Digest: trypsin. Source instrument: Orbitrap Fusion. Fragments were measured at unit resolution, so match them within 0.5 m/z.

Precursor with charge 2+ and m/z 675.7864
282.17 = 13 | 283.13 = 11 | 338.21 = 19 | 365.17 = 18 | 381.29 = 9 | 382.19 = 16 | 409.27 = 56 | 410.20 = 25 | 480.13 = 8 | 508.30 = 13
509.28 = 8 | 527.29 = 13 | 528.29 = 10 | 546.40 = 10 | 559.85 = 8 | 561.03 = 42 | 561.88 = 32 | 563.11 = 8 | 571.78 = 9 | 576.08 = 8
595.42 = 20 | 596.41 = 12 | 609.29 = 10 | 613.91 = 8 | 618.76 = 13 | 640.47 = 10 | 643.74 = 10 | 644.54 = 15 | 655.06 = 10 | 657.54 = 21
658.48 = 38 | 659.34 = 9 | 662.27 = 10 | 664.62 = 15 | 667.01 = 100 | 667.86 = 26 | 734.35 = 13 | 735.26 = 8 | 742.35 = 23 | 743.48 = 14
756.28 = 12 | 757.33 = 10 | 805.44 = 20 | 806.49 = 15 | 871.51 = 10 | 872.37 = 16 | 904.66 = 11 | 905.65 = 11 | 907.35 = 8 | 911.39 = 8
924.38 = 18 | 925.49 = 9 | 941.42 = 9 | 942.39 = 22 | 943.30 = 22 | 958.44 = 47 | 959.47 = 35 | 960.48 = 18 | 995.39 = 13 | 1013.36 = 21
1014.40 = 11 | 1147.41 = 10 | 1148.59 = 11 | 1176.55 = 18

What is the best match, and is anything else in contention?
GGDYSEM(ox)SVAYR 0.99

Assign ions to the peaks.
{"y2": 338.21, "a4": 365.17, "y3": 409.27, "b5": 480.13, "y4": 508.30, "y5": 595.42, "b6": 609.29, "y10^2": 618.76, "parent-18^2": 667.01, "y6": 742.35, "y6 13C": 743.48, "b7": 756.28, "y7": 871.51, "b9-18": 924.38, "b9-18 13C": 925.49, "y8-17": 941.42, "b9": 942.39, "y8": 958.44, "y8 13C": 959.47, "b10-18": 995.39, "b10": 1013.36, "b10 13C": 1014.40, "b11": 1176.55}

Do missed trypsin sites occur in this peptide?
Zero missed sites.